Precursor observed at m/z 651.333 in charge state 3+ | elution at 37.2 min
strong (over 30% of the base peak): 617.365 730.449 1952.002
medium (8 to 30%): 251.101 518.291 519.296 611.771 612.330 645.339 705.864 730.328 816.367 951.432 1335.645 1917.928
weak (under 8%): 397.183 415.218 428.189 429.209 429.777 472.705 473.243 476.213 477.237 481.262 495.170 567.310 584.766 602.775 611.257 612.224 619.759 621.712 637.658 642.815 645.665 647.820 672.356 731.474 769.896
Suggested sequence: AARDWESYDKIVETLR
Conf.: 90%
Next best: none in contention
Molecular formula: C86H134N24O28
Calculated mass: 1950.9799 Da
Explained intensity: 59%
Cleavages seen: 7 of 15
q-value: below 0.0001
Protein match: Urocanate hydratase (hutU, B8H2R9)
Observed mass: 1950.977 Da
Residues the ladder does not order: A1-D4, W5-E6, Y8-D9, E13-R16
Fragment annotation:
mz,ion
397.183,b4-NH3
429.777,y7++
518.291,y4
602.775,b10-H2O++
611.771,b10++
612.330,y10++
617.365,y5
645.339,p-H2O+++
645.665,p-NH3+++
730.449,y6
769.896,y12++
816.367,b7
1335.645,b11
1952.002,p

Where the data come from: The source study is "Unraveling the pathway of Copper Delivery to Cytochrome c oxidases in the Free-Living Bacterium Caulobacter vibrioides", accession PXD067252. Sample species: Caulobacter vibrioides NA1000. The sample: strain: NA1000; material: whole cells. Protease: trypsin. Measured on timsTOF Pro.